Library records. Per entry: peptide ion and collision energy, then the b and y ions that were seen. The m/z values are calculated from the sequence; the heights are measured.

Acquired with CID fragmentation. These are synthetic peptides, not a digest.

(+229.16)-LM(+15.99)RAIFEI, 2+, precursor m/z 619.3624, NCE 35
261.145; 1 y2
343.254; 7 b1
359.218; 4 b4²⁺
408.213; 3 y3
415.760; 7 b5²⁺
448.239; 2 y7²⁺
489.294; 14 b6²⁺
490.290; 6 b2
553.815; 100 b7²⁺
592.334; 4 y5
646.391; 2 b3
748.435; 3 y6
830.512; 6 b5
895.471; 7 y7
977.580; 5 b6
1106.623; 3 b7

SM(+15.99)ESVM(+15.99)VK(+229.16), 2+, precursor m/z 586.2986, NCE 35
235.075; 14 b2
361.228; 18 y4²⁺
364.117; 16 b3
376.276; 100 y1
404.744; 1 y5²⁺
451.149; 12 b4
469.265; 11 y6²⁺
475.344; 46 y2
542.783; 14 y7²⁺
550.218; 27 b5
622.380; 94 y3
697.253; 15 b6
721.448; 31 y4
796.322; 34 b7
808.480; 26 y5
937.523; 27 y6

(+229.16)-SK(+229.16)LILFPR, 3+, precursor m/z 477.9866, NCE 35
175.119; 6 y1
272.172; 4 y2
317.202; 2 b1
337.734; 16 b2²⁺
394.276; 31 b3²⁺
419.240; 5 y3
450.818; 62 b4²⁺
507.360; 100 b5²⁺
532.324; 12 y4
558.379; 12 y7²⁺
580.894; 96 b6²⁺
629.420; 9 b7²⁺
645.408; 7 y5
758.492; 4 y6
1013.712; 1 b5

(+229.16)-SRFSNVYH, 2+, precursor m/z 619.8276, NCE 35
310.145; 1 y5²⁺
319.140; 16 y2
354.206; 2 b4²⁺
411.227; 9 b5²⁺
418.208; 4 y3
460.761; 25 b6²⁺
461.730; 20 y7²⁺
473.303; 7 b2
532.251; 14 y4
542.293; 100 b7²⁺
619.283; 2 y5
707.404; 4 b4
766.352; 5 y6
821.447; 6 b5
920.515; 35 b6
922.453; 1 y7
1083.578; 96 b7

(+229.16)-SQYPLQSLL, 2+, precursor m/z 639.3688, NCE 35
332.218; 5 y3
445.261; 5 b2
460.277; 5 y4
573.361; 100 y5
608.324; 50 b3
670.413; 32 y6
818.461; 9 b5
833.477; 5 y7
946.520; 23 b6
1033.552; 14 b7

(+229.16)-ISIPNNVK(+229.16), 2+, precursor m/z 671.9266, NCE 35
343.254; 2 b1
376.276; 53 y1
400.745; 1 y5²⁺
430.286; 14 b2
475.344; 29 y2
543.370; 4 b3
589.387; 3 y3
640.423; 100 b4
800.483; 6 y5
868.509; 23 b6
913.567; 22 y6
967.577; 37 b7
1000.599; 1 y7

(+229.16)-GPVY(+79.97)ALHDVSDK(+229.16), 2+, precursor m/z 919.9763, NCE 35
287.192; 4 b1
376.276; 61 y1
465.248; 2 y6²⁺
483.313; 2 b3
491.303; 7 y2
578.335; 12 y3
581.778; 1 b8²⁺
631.313; 1 b9²⁺
674.829; 1 b10²⁺
677.403; 50 y4
678.824; 10 y9²⁺
726.343; 11 b4
728.358; 4 y10²⁺
732.342; 9 b11²⁺
776.884; 11 y11²⁺
792.430; 22 y5
797.380; 10 b5
910.464; 100 b6
929.489; 10 y6
1042.573; 10 y7
1047.523; 13 b7
1113.610; 10 y8
1162.550; 49 b8
1261.618; 14 b9
1348.650; 3 b10
1356.640; 2 y9
1455.708; 1 y10
1463.677; 42 b11
1552.761; 6 y11

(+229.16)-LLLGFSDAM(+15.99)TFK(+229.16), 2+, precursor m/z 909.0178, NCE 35
343.254; 33 b1
376.276; 33 y1
456.338; 67 b2
523.344; 17 y2
569.422; 67 b3
624.392; 17 y3
626.444; 33 b4
773.512; 33 b5
842.464; 67 y5
975.571; 100 b7
1044.523; 17 y7
1046.608; 17 b8
1248.613; 50 y9
1361.697; 17 y10

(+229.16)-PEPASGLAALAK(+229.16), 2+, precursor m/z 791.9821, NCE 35
327.223; 1 b1
376.276; 28 y1
447.313; 29 y2
456.266; 80 b2
515.827; 2 y9²⁺
553.318; 5 b3
560.397; 23 y3
564.353; 5 y10²⁺
624.355; 12 b4
628.874; 9 y11²⁺
631.434; 24 y4
702.471; 27 y5
711.387; 20 b5
768.409; 16 b6
815.555; 6 y6
872.577; 17 y7
881.493; 19 b7
952.530; 19 b8
959.609; 16 y8
1023.567; 22 b9
1030.646; 7 y9
1127.699; 100 y10
1136.651; 23 b10
1207.688; 20 b11
1256.741; 6 y11

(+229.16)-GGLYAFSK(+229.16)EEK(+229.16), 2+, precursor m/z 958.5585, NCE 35
287.192; 4 b1
344.213; 13 b2
376.276; 44 y1
457.297; 27 b3
505.318; 19 y2
539.829; 7 y5²⁺
613.363; 6 y6²⁺
620.361; 41 b4
634.361; 20 y3
641.882; 12 b8²⁺
648.882; 16 y7²⁺
691.398; 43 b5
706.403; 24 b9²⁺
730.414; 17 y8²⁺
770.924; 52 b10²⁺
786.956; 10 y9²⁺
815.466; 14 y10²⁺
838.466; 26 b6
925.498; 100 b7
991.619; 12 y4
1078.651; 49 y5
1225.719; 46 y6
1282.756; 14 b8
1296.756; 39 y7
1411.799; 22 b9
1459.820; 27 y8
1540.841; 31 b10
1572.904; 5 y9
1629.925; 6 y10